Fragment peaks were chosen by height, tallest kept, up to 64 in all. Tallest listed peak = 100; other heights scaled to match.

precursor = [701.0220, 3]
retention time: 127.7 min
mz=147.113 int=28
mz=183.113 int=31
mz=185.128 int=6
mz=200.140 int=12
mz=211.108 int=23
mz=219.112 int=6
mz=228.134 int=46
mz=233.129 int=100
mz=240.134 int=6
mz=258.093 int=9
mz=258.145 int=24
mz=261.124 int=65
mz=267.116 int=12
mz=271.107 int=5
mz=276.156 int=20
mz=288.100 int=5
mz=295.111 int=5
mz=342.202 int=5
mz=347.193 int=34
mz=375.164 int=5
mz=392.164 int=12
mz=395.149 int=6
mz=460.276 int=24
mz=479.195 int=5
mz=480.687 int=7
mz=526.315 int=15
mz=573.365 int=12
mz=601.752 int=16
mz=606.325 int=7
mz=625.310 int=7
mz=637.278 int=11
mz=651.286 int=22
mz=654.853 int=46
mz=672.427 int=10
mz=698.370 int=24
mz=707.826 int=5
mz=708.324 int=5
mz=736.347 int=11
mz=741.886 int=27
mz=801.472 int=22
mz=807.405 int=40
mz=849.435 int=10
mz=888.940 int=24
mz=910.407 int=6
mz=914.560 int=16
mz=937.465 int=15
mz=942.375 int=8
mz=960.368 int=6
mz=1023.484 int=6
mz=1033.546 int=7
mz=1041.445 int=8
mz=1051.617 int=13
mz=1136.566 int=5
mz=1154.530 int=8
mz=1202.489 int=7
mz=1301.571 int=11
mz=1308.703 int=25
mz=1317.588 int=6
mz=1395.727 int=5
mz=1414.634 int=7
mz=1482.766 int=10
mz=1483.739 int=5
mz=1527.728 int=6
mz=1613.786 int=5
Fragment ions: 147.113: y1, 276.156: y2, 347.193: y3, 460.276: y4, 573.365: y5, 672.427: y6, 801.472: y7, 914.560: y8, 1051.617: y9, 526.315: y9(2+), 606.325: y10(2+), 1308.703: y11, 654.853: y11(2+), 1395.727: y12, 698.370: y12(2+), 1482.766: y13, 741.886: y13(2+), 807.405: y14(2+), 888.940: y15(2+), 937.465: y16(2+), 625.310: y16(3+), 228.134: b2, 258.145: y2-18, 211.108: b2-17, 200.140: a2, 185.128: internal-LA, 233.129: internal-PY-28, 258.093: internal-PC[Carbamidomethyl], 261.124: internal-PY, 267.116: internal-YM-28, 295.111: internal-YM, 342.202: internal-IEV, 375.164: internal-NPY, 392.164: internal-PYM, 395.149: internal-PC[Carbamidomethyl]H, 479.195: internal-PYMS, 637.278: internal-PC[Carbamidomethyl]HIE, 736.347: internal-PC[Carbamidomethyl]HIEV
Possible identities: {"INPYMSSPC[Carbamidomethyl]HIEVILAEK": 0.99}
Molecular formula: C93H149N23O28S2
Explained intensity: 78%
Cleavages seen: 16 of 17
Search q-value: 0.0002
Protein match: Large ribosomal subunit protein uL22 (rpl-17, Q9BL19)
Position in protein: 138-155

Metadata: Species listed for the study: Caenorhabditis elegans and Homo sapiens. The proteins underwent trypsin digestion. Note that the data were acquired on Q Exactive HF with HCD fragmentation.